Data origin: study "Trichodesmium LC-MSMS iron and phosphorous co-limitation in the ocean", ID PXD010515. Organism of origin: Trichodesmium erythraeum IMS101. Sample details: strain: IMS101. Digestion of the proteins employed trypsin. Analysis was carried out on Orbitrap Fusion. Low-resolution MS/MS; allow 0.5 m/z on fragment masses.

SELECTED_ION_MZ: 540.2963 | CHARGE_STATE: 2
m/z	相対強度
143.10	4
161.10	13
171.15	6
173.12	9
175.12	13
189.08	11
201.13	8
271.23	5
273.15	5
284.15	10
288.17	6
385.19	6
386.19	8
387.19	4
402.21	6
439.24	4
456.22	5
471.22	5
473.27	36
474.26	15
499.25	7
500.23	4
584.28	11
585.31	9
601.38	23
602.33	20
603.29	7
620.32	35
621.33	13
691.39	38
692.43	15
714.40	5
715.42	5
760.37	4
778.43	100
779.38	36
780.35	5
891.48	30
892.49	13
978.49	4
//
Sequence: TSLSAFANIR
Assignment confidence: high, 99%
Molecular formula: C47H78N14O15; Mass error: +0.9 ppm; Explained intensity: 75%; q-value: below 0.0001; From protein: DNA gyrase subunit A (gyrA, Q10X34); Species: Trichodesmium erythraeum
Peak labels: 161.10 a2, 171.15 b2-H2O, 175.12 y1, 189.08 b2, 271.23 y2-NH3, 284.15 b3-H2O, 288.17 y2, 385.19 y3-NH3, 402.21 y3, 456.22 y4-NH3, 473.27 y4, 474.26 y4+i, 620.32 y5, 621.33 y5+i, 691.39 y6, 692.43 y6+i, 760.37 y7-H2O, 778.43 y7, 779.38 y7+i, 891.48 y8, 892.49 y8+i, 978.49 y9